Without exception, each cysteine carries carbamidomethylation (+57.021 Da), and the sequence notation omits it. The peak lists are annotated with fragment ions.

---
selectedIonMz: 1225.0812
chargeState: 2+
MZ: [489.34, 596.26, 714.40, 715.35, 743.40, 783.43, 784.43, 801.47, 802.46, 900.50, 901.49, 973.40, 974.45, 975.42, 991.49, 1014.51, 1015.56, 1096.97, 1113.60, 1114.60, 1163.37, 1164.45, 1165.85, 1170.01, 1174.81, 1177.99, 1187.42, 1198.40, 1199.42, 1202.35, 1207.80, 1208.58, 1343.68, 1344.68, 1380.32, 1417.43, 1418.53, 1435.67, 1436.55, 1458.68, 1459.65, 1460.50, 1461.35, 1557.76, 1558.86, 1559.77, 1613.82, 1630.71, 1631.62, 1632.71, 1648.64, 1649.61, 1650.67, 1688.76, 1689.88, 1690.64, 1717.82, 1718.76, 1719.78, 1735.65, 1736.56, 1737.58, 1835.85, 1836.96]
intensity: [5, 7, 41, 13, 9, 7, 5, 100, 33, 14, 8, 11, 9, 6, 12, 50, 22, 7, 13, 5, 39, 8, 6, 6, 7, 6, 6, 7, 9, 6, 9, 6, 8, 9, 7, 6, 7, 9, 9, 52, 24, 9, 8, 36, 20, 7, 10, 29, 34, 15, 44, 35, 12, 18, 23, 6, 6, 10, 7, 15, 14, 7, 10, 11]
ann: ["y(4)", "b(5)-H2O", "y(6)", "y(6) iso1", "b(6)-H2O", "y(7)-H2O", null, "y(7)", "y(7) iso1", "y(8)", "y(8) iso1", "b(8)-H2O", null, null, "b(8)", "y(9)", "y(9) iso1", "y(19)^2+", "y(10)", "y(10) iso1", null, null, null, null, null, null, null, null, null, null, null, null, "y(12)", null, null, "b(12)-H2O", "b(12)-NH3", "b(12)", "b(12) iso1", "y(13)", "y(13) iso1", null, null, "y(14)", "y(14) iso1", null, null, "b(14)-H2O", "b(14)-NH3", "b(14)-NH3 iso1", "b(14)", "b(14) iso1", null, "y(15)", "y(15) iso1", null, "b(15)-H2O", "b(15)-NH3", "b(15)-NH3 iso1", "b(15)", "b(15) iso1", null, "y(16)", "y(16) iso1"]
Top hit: EQINEFMVDDDVNVSPQTLQK
Confidence in the match: 0.99
Could also be: none found
Molecular formula: C104H165N27O39S
Theoretical neutral mass: 2448.1479 Da
Explained intensity: 79%
Backbone bonds with an ion: 12 of 20
Protein: Tyrosinase copper-binding domain-containing protein (KP509_03G064800, A0A8T2V7L2)
Residues: 627-647
Species: Ceratopteris richardii
Order not fixed by the main ion series: E1-Q2, I3-E5, P16-Q17, T18-K21

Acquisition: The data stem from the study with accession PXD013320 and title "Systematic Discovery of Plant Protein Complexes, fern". The sample is from Ceratopteris richardii. Conditions of this sample: run type: fraction series; material: frond extract; extract: native extract, size exclusion chromatography. The digesting enzyme was trypsin. Data were collected on Orbitrap Fusion. Low-resolution MS/MS; allow 0.5 m/z on fragment masses.